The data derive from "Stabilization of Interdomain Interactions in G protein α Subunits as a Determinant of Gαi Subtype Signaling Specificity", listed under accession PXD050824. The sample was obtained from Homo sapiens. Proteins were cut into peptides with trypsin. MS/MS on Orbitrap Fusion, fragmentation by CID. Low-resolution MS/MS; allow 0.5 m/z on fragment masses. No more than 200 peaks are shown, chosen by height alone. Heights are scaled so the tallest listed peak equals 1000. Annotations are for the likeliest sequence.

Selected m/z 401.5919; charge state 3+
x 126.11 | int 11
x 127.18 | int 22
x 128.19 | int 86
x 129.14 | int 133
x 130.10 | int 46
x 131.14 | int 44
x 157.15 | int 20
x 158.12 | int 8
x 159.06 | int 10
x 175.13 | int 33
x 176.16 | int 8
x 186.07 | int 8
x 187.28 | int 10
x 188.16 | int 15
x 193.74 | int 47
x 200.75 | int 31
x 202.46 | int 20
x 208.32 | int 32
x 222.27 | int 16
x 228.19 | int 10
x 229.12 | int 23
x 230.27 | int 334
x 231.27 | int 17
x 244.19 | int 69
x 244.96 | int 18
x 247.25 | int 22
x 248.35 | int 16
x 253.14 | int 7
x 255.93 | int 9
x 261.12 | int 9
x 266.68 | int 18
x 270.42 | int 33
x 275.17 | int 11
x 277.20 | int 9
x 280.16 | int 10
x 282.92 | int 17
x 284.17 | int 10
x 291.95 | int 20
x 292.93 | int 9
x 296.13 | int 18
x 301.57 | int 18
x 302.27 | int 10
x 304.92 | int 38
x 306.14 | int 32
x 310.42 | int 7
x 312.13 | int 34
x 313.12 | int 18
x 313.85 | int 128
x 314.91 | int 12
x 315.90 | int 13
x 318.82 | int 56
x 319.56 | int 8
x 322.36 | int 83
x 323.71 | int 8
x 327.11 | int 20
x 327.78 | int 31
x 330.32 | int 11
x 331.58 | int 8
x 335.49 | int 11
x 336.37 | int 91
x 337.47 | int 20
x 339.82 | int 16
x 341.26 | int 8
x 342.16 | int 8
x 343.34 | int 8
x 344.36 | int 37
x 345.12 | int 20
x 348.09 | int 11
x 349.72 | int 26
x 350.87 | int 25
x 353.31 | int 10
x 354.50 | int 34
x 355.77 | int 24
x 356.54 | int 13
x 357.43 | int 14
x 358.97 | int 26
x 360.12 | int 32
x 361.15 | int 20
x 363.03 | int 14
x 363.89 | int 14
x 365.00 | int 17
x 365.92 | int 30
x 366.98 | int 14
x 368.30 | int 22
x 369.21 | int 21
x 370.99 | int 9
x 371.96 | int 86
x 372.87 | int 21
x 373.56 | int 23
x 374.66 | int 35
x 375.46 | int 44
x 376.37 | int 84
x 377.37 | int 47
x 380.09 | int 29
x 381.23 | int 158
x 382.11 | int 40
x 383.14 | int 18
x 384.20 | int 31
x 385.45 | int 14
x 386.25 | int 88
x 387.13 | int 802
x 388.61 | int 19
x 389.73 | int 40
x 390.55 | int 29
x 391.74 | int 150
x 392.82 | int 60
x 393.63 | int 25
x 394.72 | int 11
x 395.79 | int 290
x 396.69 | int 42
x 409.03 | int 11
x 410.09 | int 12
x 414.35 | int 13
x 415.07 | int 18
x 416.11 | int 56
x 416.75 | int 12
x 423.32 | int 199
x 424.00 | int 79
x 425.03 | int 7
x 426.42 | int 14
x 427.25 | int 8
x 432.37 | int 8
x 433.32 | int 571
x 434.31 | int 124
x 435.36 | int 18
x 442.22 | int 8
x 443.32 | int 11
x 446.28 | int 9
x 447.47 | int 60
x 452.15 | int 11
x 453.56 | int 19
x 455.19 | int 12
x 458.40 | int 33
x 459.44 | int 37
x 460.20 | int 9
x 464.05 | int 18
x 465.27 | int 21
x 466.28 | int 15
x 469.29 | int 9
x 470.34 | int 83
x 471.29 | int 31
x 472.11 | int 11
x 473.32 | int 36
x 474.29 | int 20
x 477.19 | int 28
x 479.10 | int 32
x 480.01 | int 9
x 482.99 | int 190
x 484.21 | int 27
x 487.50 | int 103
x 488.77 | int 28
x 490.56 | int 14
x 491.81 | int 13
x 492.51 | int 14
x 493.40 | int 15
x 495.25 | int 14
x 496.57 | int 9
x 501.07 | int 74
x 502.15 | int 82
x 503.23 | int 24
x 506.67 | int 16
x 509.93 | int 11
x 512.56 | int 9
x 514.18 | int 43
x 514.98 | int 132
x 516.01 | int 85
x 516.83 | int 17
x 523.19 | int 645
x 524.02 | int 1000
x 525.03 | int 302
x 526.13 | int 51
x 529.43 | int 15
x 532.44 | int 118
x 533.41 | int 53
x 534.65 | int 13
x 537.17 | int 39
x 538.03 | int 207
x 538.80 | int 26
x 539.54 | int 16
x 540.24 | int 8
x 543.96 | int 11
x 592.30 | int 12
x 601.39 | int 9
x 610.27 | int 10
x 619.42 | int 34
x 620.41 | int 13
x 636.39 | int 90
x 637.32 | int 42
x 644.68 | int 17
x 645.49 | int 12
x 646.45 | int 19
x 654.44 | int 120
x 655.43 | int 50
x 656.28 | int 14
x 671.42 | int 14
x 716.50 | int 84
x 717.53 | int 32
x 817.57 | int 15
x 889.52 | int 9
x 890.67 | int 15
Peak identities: 376.37 y(1) | 433.32 y(2) | 532.44 y(3) | 619.42 y(4) | 716.50 y(5) | 386.25 b(1) | 487.50 b(2) | 336.37 b(4)++ | 470.34 b(2)-NH3 | 395.79 p-H2O+++ | 434.31 y(2) M+1 | 471.29 b(2)-NH3 M+1 | 533.41 y(3) M+1 | 620.41 y(4) M+1 | 717.53 y(5) M+1
Interpretation: [TMT6plex]-RTPSVGK[TMT6plex] - confident, 99%
Modified residues: a TMT 6/10/11-plex tag on the N-terminus and a TMT 6/10/11-plex tag on K7
Formula: C47[13C]8H97N13[15N]2O14
Calculated monoisotopic mass: 1201.7549 Da
Precursor error: -0.8 ppm
Bond coverage: 6 of 6
Neutral mass: 1201.754 Da
Residues whose order the peaks leave open: none